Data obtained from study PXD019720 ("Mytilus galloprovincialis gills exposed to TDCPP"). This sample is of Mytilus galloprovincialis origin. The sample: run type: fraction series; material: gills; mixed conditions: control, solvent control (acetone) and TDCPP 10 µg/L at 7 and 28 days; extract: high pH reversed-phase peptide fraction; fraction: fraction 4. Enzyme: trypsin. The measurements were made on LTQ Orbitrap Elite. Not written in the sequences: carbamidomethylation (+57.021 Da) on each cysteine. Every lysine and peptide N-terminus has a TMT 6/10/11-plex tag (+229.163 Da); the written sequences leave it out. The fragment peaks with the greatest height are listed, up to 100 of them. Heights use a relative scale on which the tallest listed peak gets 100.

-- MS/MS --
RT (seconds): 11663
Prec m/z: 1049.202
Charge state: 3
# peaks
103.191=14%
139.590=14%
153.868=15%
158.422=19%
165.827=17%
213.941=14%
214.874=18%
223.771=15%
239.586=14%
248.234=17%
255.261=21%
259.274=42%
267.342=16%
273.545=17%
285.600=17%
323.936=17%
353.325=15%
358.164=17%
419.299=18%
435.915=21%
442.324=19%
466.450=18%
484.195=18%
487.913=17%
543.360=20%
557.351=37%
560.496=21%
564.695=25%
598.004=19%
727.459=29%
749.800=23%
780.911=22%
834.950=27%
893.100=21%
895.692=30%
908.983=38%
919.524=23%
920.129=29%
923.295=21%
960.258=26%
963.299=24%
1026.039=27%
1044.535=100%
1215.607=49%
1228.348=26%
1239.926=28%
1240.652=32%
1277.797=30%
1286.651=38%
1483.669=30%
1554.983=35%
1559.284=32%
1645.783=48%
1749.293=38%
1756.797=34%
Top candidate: IVDIGSDDITIEPFDAPGTAIHSVYDR (90%)
Mods: only the fixed ones | Elemental formula: C137[13C]4H218N33[15N]O47 | Theoretical neutral mass: 3144.5818 Da | Bond coverage: 7 of 26 | Neutral mass: 3144.584 Da
Annotated peaks: b8 1044.535, y11 1215.607, y15 1645.783, y12 1286.651, b3 557.351, b10-H2O 1240.652, b5 727.459, b2 442.324